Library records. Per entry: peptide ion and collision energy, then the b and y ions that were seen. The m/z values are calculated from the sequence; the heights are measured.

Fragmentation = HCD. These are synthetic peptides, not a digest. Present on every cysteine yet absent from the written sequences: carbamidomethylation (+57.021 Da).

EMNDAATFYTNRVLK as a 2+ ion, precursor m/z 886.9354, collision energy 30
```
(1141.636,100) y9
(1212.674,69) y10
(1040.589,62) y8
(893.520,57) y7
(756.894,39) y13^2
(642.359,35) y11^2
(730.457,34) y6
(1283.711,31) y11
(147.113,18) y1
(260.197,18) y2
(561.197,15) b5
(1398.738,15) y12
(490.160,13) b4
(261.090,12) b2
(629.409,12) y5
(699.872,10) y12^2
(822.414,10) y14^2
(571.322,8) y9^2
(632.234,7) b6
(1626.758,5) b14
(515.366,4) y4
(375.133,3) b3
(606.840,3) y10^2
(733.282,3) b7
(1414.606,3) b12
```

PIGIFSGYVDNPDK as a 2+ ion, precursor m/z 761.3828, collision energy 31
```
(268.166,100) b3
(1141.516,67) y10
(1311.622,60) y12
(211.144,43) b2
(994.448,40) y9
(359.193,37) y3
(473.235,35) y4
(381.250,29) b4
(907.416,26) y8
(588.262,21) y5
(687.331,13) y6
(850.394,8) y7
(1254.600,8) y11
(1424.706,8) y13
(147.113,7) y1
(528.318,7) b5
(262.140,5) y2
(1049.530,4) b10
(615.350,3) b6
(835.435,3) b8
(934.503,2) b9
(1163.573,2) b11
(672.372,1) b7
```

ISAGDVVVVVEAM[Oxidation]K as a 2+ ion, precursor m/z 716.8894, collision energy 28
```
(890.502,100) y8
(791.433,70) y7
(692.365,55) y6
(201.123,45) b2
(593.296,38) y5
(1161.618,32) y11
(494.228,31) y4
(642.346,31) b7
(989.570,29) y9
(444.209,25) b5
(543.277,23) b6
(365.185,20) y3
(1232.656,19) y12
(1319.688,19) y13
(1104.597,16) y10
(272.160,12) b3
(741.414,11) b8
(294.148,10) y2
```

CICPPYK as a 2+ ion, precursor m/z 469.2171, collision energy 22
```
(664.312,100) y5
(504.282,46) y4
(274.122,29) b2
(434.153,16) b3
(777.396,7) y6
(407.229,6) y3
(147.113,5) y1
(332.660,4) y5^2
(310.176,2) y2
(791.321,2) b6
(389.202,1) y6^2
```